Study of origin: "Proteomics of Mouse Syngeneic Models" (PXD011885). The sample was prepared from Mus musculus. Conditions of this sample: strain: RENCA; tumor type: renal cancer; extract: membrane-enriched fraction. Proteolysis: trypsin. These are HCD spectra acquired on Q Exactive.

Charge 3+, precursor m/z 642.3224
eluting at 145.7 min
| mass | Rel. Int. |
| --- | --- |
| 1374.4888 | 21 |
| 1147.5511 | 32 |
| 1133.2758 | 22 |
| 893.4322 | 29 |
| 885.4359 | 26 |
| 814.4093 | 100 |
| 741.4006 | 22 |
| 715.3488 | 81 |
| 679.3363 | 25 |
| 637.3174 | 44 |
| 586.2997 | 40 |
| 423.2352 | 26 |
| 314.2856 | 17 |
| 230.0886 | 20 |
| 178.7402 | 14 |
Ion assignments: 423.2352 (y(3)) | 586.2997 (y(4)) | 637.3174 (int(PPDLVD)) | 679.3363 (b(6)) | 715.3488 (y(5)) | 814.4093 (y(6)) | 885.4359 (y(7)) | 893.4322 (b(8)) | 1147.5511 (y(9))
Assignment: QQPPDLVDFAVEYFTR, high, 99%
Modified residues: none; Calculated mass: 1923.9367 Da; Matched intensity: 78%; Bonds covered: 8 of 15; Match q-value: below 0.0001; Source protein: cAMP-dependent protein kinase type II-alpha regulatory subunit (Prkar2a, P12367); Protein positions: 23-38; Protein's organism: Mus musculus; Neutral mass: 1923.945 Da; Order taken from the database: Q1-L6, F14-R16